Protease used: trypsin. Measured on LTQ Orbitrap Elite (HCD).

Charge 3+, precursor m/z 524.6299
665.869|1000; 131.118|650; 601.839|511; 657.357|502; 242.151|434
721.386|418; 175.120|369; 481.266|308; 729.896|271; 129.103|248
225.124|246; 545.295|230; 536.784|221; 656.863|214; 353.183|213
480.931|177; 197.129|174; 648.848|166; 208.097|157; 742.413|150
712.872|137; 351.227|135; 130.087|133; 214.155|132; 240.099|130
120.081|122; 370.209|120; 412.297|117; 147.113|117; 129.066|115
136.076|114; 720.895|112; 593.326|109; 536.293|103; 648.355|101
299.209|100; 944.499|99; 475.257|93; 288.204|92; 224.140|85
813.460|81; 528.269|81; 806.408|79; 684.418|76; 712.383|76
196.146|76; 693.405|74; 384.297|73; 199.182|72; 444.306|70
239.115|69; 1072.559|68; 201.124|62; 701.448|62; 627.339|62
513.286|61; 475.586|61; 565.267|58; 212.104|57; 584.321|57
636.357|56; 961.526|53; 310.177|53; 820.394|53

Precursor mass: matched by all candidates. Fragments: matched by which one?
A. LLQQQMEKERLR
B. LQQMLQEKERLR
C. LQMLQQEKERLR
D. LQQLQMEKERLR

Best fit: D
Matched b and y ions: 9 for A, 10 for B, 8 for C and 13 for D.

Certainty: high, 99%
Peak labels: 175.120 [y(1)], 214.155 [a(2)], 224.140 [b(2)-H2O], 225.124 [b(2)-NH3], 242.151 [b(2)], 288.204 [y(2)], 351.227 [y(5)^2], 353.183 [b(3)-NH3], 370.209 [b(3)], 444.306 [y(3)], 481.266 [y(7)^2], 536.293 [y(8)-H2O^2], 536.784 [y(8)-NH3^2], 545.295 [y(8)^2], 593.326 [y(9)-NH3^2], 601.839 [y(9)^2], 656.863 [y(10)-H2O^2], 657.357 [y(10)-NH3^2], 665.869 [y(10)^2], 684.418 [y(5)-NH3], 701.448 [y(5)], 720.895 [y(11)-H2O^2], 721.386 [y(11)-NH3^2], 729.896 [y(11)^2], 813.460 [y(6)-NH3], 944.499 [y(7)-NH3], 961.526 [y(7)], 1072.559 [y(8)-NH3]